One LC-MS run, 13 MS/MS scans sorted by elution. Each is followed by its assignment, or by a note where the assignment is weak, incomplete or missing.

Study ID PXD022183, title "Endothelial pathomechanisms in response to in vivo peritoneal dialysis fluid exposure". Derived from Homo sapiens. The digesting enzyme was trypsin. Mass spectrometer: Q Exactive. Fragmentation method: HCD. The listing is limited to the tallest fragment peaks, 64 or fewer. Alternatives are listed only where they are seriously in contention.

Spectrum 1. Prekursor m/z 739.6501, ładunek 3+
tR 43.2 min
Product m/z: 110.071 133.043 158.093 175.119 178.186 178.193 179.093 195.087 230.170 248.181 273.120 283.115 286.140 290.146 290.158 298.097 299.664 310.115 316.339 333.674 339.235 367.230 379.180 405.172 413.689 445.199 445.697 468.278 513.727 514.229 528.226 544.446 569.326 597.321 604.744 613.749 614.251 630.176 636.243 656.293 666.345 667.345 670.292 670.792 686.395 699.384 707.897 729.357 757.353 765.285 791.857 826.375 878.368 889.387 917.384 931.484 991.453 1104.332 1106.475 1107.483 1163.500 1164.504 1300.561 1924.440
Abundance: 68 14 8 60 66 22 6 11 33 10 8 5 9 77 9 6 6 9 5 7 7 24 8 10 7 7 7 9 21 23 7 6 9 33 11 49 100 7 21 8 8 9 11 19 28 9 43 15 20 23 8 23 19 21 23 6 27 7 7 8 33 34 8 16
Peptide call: [TMT6plex]-HTEC[Carbamidomethyl]C[Carbamidomethyl]HGDLLEC[Carbamidomethyl]ADDR [high]
Modified residues: a TMT 6/10/11-plex tag on the N-terminus, carbamidomethylation on C4, carbamidomethylation on C5 and carbamidomethylation on C12
Explained intensity: 60%
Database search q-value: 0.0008
Organism: Homo sapiens
Observed mass: 2215.928 Da
Fragment ions:
110.071	imm. H
133.043	imm. C(cam)
158.093	y1-NH3
175.119	y1
195.087	int. HG
230.170	cleaved tag
273.120	y2-NH3
286.140	int. GDL
290.146	y2
290.158	b3-H2O^2
298.097	int. C[Carbamidomethyl]H
310.115	y5-NH3^2
339.235	a1
367.230	b1
379.180	b4^2
405.172	y3
468.278	b2
569.326	a3
597.321	b3
604.744	b8-H2O^2
613.749	b8^2
636.243	y5
670.292	b9^2
729.357	a4
757.353	b4
765.285	y6
878.368	y7
889.387	a5
917.384	b5
991.453	y8
1106.475	y9
1107.483	y9+i
1163.500	y10
1164.504	y10+i
1300.561	y11

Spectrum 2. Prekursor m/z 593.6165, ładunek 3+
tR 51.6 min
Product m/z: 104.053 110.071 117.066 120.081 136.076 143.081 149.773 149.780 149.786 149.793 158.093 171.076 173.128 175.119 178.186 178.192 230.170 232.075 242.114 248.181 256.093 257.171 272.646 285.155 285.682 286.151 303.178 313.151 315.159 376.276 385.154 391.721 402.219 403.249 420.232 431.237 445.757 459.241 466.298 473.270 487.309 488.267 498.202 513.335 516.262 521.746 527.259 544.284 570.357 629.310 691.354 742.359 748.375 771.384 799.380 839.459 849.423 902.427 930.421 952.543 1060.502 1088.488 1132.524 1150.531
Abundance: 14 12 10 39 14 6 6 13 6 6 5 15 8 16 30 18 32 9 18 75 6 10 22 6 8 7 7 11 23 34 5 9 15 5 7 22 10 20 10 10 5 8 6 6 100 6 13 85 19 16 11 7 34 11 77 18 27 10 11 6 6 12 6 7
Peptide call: [TMT6plex]-GDGGP[Oxidation]P[Oxidation]GMTGFP[Oxidation]GAAGR [medium]
Observed mass: 1777.828 Da
Fragment ions:
104.053	imm. M
120.081	imm. F
143.081	int. AA
158.093	y1-NH3
171.076	int. GP[Oxidation]
175.119	y1
230.170	cleaved tag
242.114	int. P[Oxidation]GA
272.646	y6^2
286.151	y3-NH3
303.178	y3
313.151	int. P[Oxidation]GAA
402.219	b2
431.237	y5
459.241	b3
488.267	a4
516.262	b4
527.259	y6-NH3
544.284	y6
629.310	b5
691.354	y7
742.359	b6
748.375	y8
771.384	a7
799.380	b7
849.423	y9
902.427	a8
930.421	b8
1088.488	b10
1132.524	y12-H2O
1150.531	y12

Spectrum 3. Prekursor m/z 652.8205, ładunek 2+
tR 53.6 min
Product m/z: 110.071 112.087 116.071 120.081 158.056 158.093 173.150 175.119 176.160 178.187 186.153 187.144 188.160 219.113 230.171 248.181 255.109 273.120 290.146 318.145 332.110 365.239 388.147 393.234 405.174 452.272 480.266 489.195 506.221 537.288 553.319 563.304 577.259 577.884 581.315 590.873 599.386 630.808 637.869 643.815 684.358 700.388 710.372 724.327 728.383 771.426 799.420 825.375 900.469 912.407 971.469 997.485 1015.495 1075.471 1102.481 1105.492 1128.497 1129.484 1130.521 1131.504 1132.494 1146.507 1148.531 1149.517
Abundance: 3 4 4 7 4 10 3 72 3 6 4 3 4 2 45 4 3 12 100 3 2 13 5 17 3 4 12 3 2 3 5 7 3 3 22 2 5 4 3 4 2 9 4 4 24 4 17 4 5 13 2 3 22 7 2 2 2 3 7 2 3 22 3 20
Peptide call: [TMT6plex]-YSTFATDDR [high]
Modified residues: a TMT 6/10/11-plex tag on the N-terminus
Explained intensity: 78%
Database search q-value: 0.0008
Organism: Homo sapiens
Observed mass: 1303.626 Da
Fragment ions:
112.087	imm. R-NH3
120.081	imm. F
158.093	y1-NH3
175.119	y1
219.113	int. FA
230.171	cleaved tag
273.120	y2-NH3
290.146	y2
332.110	int. TDD
365.239	a1
388.147	y3-NH3
393.234	b1
405.174	y3
452.272	a2
480.266	b2
489.195	y4-NH3
506.221	y4
553.319	a3
563.304	b3-H2O
577.259	y5
581.315	b3
643.815	precursor-H2O^2
700.388	a4
710.372	b4-H2O
724.327	y6
728.383	b4
771.426	a5
799.420	b5
825.375	y7
900.469	b6
912.407	y8
997.485	b7-H2O
1015.495	b7
1130.521	b8

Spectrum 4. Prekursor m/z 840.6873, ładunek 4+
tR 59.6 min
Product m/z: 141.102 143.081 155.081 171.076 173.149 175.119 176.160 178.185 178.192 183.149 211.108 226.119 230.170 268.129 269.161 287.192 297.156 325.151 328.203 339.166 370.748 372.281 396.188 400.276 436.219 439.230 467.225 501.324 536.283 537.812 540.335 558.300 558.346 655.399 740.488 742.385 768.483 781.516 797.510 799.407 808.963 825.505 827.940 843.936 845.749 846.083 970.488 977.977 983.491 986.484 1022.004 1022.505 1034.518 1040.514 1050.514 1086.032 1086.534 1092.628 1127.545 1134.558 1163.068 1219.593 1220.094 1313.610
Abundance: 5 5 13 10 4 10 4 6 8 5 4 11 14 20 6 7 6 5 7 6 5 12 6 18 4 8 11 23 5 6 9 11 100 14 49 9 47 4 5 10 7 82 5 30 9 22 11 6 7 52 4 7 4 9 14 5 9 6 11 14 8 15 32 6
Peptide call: [TMT6plex]-GLTGPIGPP[Oxidation]GP[Oxidation]AGAP[Oxidation]GDK[TMT6plex]GESGPSGP[Oxidation]AGPTGAR [very low]; or [TMT6plex]-GLTGPIGPP[Oxidation]GPAGAP[Oxidation]GDK[TMT6plex]GESGP[Oxidation]SGP[Oxidation]AGPTGAR [very low]
The fragments leave the site open.
Observed mass: 3358.720 Da
Fragment ions (top candidate):
143.081	int. P[Oxidation]G-CO
155.081	int. GP
171.076	int. P[Oxidation]G
175.119	y1
211.108	int. PP[Oxidation]
226.119	int. AGP
230.170	cleaved tag
268.129	int. GPP[Oxidation]
287.192	b1
325.151	int. GPP[Oxidation]G
339.166	int. P[Oxidation]AGP
372.281	a2
400.276	b2
501.324	b3
540.335	b4-H2O
558.300	y6
558.346	b4
655.399	b5
740.488	a6
742.385	y8
768.483	b6
797.510	a7
799.407	y9
825.505	b7
845.749	y26^3
846.083	y26^3+i
983.491	y11
1022.505	y12-H2O
1040.514	y12
1092.628	b10
1127.545	y13
1134.558	y23^2
1163.068	y24^2
1219.593	y25^2
1220.094	y25^2+i
1313.610	y15

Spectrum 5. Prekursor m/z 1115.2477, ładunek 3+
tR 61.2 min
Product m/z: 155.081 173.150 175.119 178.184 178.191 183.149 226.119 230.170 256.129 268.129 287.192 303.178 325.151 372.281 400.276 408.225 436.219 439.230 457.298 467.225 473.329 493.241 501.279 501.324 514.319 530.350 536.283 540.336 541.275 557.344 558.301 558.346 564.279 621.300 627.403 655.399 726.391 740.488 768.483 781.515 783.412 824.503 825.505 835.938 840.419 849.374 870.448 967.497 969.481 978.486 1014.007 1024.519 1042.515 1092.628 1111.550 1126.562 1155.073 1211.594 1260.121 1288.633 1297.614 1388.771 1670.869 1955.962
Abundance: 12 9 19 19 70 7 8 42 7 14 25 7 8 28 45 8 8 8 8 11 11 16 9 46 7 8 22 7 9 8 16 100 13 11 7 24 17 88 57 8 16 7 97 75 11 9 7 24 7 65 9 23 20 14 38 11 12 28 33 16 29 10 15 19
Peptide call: not identified
Observed mass: 3342.721 Da

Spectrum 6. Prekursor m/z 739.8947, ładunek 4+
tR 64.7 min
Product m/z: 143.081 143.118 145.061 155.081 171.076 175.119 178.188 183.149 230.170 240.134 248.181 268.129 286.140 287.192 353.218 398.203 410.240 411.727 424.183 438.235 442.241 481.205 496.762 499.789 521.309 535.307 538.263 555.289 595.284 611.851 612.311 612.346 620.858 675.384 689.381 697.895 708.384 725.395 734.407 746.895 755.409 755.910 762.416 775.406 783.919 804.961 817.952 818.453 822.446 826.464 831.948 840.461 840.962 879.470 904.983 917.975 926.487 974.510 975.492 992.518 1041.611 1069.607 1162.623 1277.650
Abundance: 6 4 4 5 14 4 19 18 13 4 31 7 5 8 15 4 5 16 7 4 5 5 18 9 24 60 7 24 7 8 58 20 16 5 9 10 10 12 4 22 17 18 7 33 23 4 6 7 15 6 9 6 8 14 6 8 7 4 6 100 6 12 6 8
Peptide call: [TMT6plex]-GP[Oxidation]P[Oxidation]GP[Oxidation]VGPSGK[TMT6plex]DGANGIP[Oxidation]GPIGP[Oxidation]P[Oxidation]GPR [very low]; or [TMT6plex]-GPP[Oxidation]GP[Oxidation]VGP[Oxidation]SGK[TMT6plex]DGANGIP[Oxidation]GPIGP[Oxidation]P[Oxidation]GPR [very low]; or [TMT6plex]-GP[Oxidation]P[Oxidation]GPVGP[Oxidation]SGK[TMT6plex]DGANGIP[Oxidation]GPIGP[Oxidation]P[Oxidation]GPR [very low]
The fragments leave the site open.
Observed mass: 2955.550 Da
Fragment ions (top candidate):
175.119	y1
230.170	cleaved tag
268.129	int. P[Oxidation]GP
287.192	b1
398.203	int. NGIP[Oxidation]
411.727	y8^2
438.235	int. P[Oxidation]GPIG
442.241	y4
496.762	y10^2
538.263	y5-NH3
555.289	y5
595.284	y6-NH3
612.311	y6
725.395	y7
822.446	y8
831.948	b14-H2O^2
879.470	y9
917.975	b16-NH3^2
926.487	b16^2
974.510	b17-NH3^2
975.492	y10-NH3
992.518	y10
1162.623	y12

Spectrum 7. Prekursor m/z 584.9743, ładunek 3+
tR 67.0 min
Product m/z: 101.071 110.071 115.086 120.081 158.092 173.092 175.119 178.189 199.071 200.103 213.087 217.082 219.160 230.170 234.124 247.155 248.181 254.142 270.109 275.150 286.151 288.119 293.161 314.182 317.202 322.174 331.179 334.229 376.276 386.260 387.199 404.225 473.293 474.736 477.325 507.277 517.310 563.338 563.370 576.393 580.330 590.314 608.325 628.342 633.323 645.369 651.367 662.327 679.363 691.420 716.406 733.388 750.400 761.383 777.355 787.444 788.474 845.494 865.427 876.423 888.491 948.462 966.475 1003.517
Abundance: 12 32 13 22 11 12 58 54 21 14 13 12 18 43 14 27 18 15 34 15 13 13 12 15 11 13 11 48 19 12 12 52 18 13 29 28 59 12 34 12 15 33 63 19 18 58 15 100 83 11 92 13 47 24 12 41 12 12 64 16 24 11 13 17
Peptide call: [TMT6plex]-SW[Trp->Kynurenin]TAADTAAQITQR [fairly high]
Modified residues: a TMT 6/10/11-plex tag on the N-terminus and oxidation to kynurenine on W2
Explained intensity: 59%
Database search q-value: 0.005
Observed mass: 1751.901 Da
Fragment ions:
101.071	imm. Q
158.092	y1-NH3
173.092	int. TA
175.119	y1
199.071	int. DT-H2O
200.103	int. AQ
217.082	int. DT
230.170	cleaved tag
270.109	int. ADT-H2O
286.151	y2-NH3
288.119	int. ADT
314.182	y5-H2O^2
317.202	b1
387.199	y3-NH3
404.225	y3
507.277	b2
517.310	y4
580.330	a3
590.314	b3-H2O
608.325	b3
628.342	y5-NH3
645.369	y5
651.367	a4
679.363	b4
716.406	y6
750.400	b5
787.444	y7
865.427	b6
888.491	y8
948.462	b7-H2O
966.475	b7
1003.517	y9

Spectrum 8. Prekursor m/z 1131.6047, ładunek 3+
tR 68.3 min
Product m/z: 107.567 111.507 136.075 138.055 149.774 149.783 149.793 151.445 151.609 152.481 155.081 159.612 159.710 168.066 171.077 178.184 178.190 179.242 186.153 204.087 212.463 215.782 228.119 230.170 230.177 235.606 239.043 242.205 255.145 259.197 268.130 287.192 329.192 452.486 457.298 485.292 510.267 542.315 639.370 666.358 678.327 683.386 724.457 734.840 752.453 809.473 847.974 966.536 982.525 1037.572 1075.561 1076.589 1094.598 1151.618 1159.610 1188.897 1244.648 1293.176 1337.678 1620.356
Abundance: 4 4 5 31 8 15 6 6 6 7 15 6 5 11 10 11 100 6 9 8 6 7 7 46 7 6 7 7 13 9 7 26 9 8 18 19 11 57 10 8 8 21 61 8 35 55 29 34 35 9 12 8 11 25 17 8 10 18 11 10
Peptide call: [TMT6plex]-GPTGPIGPP[Oxidation]GPAGQPGDK[TMT6plex]GEGGAP[Oxidation]GLP[Oxidation]GIAGPR [medium]
Observed mass: 3391.792 Da
Fragment ions:
155.081	int. GP
171.077	int. P[Oxidation]G
230.170	cleaved tag
255.145	y2-NH3
259.197	a1
268.130	int. GPP[Oxidation]
287.192	b1
329.192	y3
457.298	a3
485.292	b3
542.315	b4
639.370	b5
666.358	y7-NH3
683.386	y7
724.457	a6
752.453	b6
809.473	b7
847.974	y16^2
966.536	y10
982.525	y19^2
1037.572	y11
1076.589	b10
1094.598	y12
1151.618	y13
1337.678	y15

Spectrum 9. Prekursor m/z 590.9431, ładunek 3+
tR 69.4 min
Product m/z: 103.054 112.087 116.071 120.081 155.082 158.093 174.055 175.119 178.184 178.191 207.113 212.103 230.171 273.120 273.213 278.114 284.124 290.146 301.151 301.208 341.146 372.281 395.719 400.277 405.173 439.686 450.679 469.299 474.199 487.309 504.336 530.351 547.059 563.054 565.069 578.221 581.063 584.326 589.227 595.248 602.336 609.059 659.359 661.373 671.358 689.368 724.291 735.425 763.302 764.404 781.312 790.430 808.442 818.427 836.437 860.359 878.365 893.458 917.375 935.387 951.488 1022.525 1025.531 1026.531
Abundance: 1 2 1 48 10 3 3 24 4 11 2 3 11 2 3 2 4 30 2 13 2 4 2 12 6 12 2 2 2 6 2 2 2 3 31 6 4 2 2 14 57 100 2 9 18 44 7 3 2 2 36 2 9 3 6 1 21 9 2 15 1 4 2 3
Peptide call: [TMT6plex]-AVSDSFGPGEW[Trp->Kynurenin]DDR [fairly high]
Modified residues: a TMT 6/10/11-plex tag on the N-terminus and oxidation to kynurenine on W11
Explained intensity: 70%
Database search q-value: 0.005
Organism: Homo sapiens
Observed mass: 1769.807 Da
Fragment ions:
112.087	imm. R-NH3
120.081	imm. F
155.082	int. GP
158.093	y1-NH3
175.119	y1
212.103	int. GPG
230.171	cleaved tag
273.120	y2-NH3
273.213	a1
284.124	int. PGE
290.146	y2
301.208	b1
341.146	int. GPGE
372.281	a2
400.277	b2
405.173	y3
439.686	y7^2
469.299	b3-H2O
474.199	int. PGEW[Trp->Kynurenin]
487.309	b3
578.221	y4-NH3
584.326	b4-H2O
589.227	int. PGEW[Trp->Kynurenin]D
595.248	y4
602.336	b4
661.373	a5
671.358	b5-H2O
689.368	b5
724.291	y5
763.302	y6-H2O
781.312	y6
808.442	a6
818.427	b6-H2O
836.437	b6
860.359	y7-H2O
878.365	y7
893.458	b7
917.375	y8-H2O
935.387	y8

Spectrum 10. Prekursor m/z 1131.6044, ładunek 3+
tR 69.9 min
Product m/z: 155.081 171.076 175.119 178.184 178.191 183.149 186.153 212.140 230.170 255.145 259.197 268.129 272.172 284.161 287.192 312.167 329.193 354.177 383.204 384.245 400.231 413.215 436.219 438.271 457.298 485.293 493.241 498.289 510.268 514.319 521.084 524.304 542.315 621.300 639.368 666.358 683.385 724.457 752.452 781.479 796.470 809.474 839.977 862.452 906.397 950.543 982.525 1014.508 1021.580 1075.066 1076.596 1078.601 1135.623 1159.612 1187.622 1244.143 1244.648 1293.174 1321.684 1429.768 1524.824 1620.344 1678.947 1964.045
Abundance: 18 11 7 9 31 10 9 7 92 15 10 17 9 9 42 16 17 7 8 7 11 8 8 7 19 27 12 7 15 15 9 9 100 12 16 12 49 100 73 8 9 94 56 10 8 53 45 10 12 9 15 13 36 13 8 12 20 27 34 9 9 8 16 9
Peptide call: [TMT6plex]-GPTGPIGPP[Oxidation]GPAGQP[Oxidation]GDK[TMT6plex]GEGGAPGLP[Oxidation]GIAGPR [medium]
Observed mass: 3391.791 Da
Fragment ions:
155.081	int. GP
171.076	int. P[Oxidation]G
175.119	y1
230.170	cleaved tag
255.145	y2-NH3
259.197	a1
268.129	int. GPP[Oxidation]
272.172	y2
284.161	int. GLP[Oxidation]
287.192	b1
312.167	y3-NH3
329.193	y3
354.177	int. PAGQ
383.204	y4-NH3
384.245	b2
400.231	y4
436.219	int. PP[Oxidation]GPA
457.298	a3
485.293	b3
493.241	int. PP[Oxidation]GPAG
514.319	a4
524.304	b4-H2O
542.315	b4
639.368	b5
666.358	y7-NH3
683.385	y7
724.457	a6
752.452	b6
781.479	a7
796.470	y8
809.474	b7
839.977	y16^2
950.543	y10
982.525	y19^2
1021.580	y11
1075.066	y21^2
1076.596	b10
1078.601	y12
1135.623	y13
1187.622	y24^2
1244.143	y25^2
1244.648	y25^2+i
1321.684	y15
1429.768	b14
1678.947	y16
1964.045	y19

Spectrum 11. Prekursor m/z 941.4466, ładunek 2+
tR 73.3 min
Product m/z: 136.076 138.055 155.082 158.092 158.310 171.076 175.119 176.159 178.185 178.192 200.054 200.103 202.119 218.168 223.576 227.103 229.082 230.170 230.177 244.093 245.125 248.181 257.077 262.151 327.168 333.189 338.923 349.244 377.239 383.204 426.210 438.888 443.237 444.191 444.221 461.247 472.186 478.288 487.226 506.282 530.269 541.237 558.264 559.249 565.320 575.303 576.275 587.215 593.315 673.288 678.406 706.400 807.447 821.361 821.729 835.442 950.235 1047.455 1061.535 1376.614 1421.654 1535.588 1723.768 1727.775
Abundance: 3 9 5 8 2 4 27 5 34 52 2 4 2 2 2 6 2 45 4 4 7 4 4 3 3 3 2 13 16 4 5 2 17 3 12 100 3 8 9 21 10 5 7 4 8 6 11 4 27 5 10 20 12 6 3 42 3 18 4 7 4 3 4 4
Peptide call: [TMT6plex]-FESLEPEMNN[Deamidated]QASR [high]
Modified residues: a TMT 6/10/11-plex tag on the N-terminus and deamidation on N10
Explained intensity: 71%
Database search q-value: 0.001
Organism: Homo sapiens
Observed mass: 1880.879 Da
Fragment ions:
158.092	y1-NH3
175.119	y1
200.103	int. QA
227.103	int. EP
230.170	cleaved tag
244.093	int. N[Deamidated]Q
245.125	y2-NH3
262.151	y2
333.189	y3
349.244	a1
377.239	b1
443.237	y4-H2O
444.221	y4-NH3
461.247	y4
472.186	int. PEMN
478.288	a2
506.282	b2
558.264	y5-H2O
559.249	y5-NH3
565.320	a3
575.303	b3-H2O
576.275	y5
587.215	int. PEMNN[Deamidated]
593.315	b3
673.288	y6-NH3
678.406	a4
706.400	b4
807.447	a5
821.361	y7
835.442	b5
1047.455	y9
1061.535	b7
1376.614	y12
1421.654	b10

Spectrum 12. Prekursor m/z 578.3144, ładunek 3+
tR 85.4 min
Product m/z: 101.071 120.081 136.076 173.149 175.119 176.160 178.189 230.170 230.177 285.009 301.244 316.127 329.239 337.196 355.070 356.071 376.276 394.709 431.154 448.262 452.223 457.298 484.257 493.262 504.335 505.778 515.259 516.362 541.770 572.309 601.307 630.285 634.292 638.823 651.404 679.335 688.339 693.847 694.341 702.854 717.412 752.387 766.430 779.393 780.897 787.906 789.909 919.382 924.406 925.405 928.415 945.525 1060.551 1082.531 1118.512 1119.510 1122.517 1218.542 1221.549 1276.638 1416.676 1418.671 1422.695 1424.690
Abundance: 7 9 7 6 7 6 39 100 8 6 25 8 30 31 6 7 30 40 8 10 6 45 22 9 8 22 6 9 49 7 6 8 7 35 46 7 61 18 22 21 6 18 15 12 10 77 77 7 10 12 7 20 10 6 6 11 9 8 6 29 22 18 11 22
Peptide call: [TMT6plex]-VQPYLDDFQK[TMT6plex] with a sodium ion in place of a proton (+21.982 Da) (unlocalised) [fairly high]
Organism: Homo sapiens
Observed mass: 1731.921 Da
Fragment ions:
101.071	imm. Q
120.081	imm. F
136.076	imm. Y
230.170	cleaved tag
301.244	a1
329.239	b1
376.276	y1
452.223	y5^2
457.298	b2
504.335	y2
572.309	precursor-H2O^3
638.823	y8^2
651.404	y3
693.847	y9-H2O^2
694.341	y9-NH3^2
702.854	y9^2
717.412	b4
766.430	y4
1082.531	b7
1276.638	y8

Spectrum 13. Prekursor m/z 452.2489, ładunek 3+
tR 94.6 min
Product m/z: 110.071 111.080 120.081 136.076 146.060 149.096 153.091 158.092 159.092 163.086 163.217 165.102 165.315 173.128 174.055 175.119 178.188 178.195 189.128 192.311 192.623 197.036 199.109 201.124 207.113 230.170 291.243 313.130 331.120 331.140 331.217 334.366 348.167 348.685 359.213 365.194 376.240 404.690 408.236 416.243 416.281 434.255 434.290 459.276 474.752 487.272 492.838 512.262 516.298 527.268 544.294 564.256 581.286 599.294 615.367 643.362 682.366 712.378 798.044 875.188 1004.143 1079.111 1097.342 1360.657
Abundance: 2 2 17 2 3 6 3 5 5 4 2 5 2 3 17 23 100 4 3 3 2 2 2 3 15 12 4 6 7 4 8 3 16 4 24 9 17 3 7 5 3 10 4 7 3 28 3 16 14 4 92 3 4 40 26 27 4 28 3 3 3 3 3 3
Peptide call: [TMT6plex]-EQGVLSFW[Trp->Kynurenin]R [fairly high]
Modified residues: a TMT 6/10/11-plex tag on the N-terminus and oxidation to kynurenine on W8
Explained intensity: 59%
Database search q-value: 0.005
Observed mass: 1353.725 Da
Fragment ions:
120.081	imm. F
158.092	y1-NH3
159.092	imm. W
173.128	int. LS-CO
175.119	y1
201.124	int. LS
230.170	cleaved tag
331.217	a1
348.167	y2-NH3
359.213	b1
365.194	y2
459.276	a2
487.272	b2
512.262	y3
516.298	a3
527.268	b3-NH3
544.294	b3
581.286	y4-H2O
599.294	y4
615.367	a4
643.362	b4
712.378	y5